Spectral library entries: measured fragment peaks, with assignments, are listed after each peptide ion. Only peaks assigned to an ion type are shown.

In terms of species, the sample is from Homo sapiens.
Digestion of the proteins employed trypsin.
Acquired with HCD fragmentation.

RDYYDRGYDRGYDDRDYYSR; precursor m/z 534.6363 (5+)
[112.0871, 83] "immonium R-NH3"
[136.0756, 999] "immonium Y"
[158.0923, 81] "y(1)-NH3"
[175.1189, 347] "y(1)"
[262.1505, 108] "y(2)"
[272.1353, 209] "b(2)"
[425.2132, 144] "y(3)"
[430.2055, 227] "y(6) 2+"
[435.1984, 193] "b(3)"
[487.7194, 688] "y(7) 2+"
[492.2195, 118] "internal-YDRG"
[531.2275, 125] "p-NH3 5+"
[531.4284, 146] "p-NH3 5+ iso1"
[531.6310, 89] "p-NH3 5+ iso2"
[545.2350, 119] "b(8) 2+"
[565.9092, 386] "b(13) 3+"
[588.2775, 167] "y(4)"
[598.2582, 95] "b(4)"
[602.7551, 174] "b(9) 2+"
[655.2720, 111] "y(10) 2+"
[703.3024, 107] "y(5)"
[713.2891, 217] "b(5)"
Confidence: 0.99

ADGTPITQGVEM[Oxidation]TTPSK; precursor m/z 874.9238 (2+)
[129.1022, 157] "y(1)-H2O"
[147.1131, 150] "y(1)"
[159.0762, 93] "a(2)"
[183.1491, 719] "internal-PI-CO"
[187.0711, 233] "b(2)"
[211.1439, 384] "internal-PI"
[234.1442, 65] "y(2)"
[244.0923, 226] "b(3)"
[294.1812, 88] "internal-TPI-H2O"
[312.1913, 153] "internal-TPI"
[313.1875, 57] "y(3)-H2O"
[317.1452, 50] "a(4)"
[327.1291, 303] "b(4)-H2O"
[331.1964, 809] "y(3)"
[345.1409, 341] "b(4)"
[432.2437, 149] "y(4)"
[537.2650, 61] "b(6)-H2O"
[555.2711, 84] "b(6)"
[597.7881, 85] "y(11) 2+"
[693.8427, 69] "y(13)-H2O 2+"
[694.3408, 74] "y(13)-NH3 2+"
[702.8546, 999] "y(13) 2+"
[809.3603, 252] "y(7)"
[865.9091, 53] "p-H2O 2+"
[866.4189, 65] "p-NH3 2+"
[965.4572, 428] "y(9)"
[1076.4937, 87] "y(10)-NH3"
[1194.5703, 557] "y(11)"
[1317.5819, 260] "b(13)"
[1404.6990, 382] "y(13)"
[1418.6318, 59] "b(14)"
Confidence: 0.99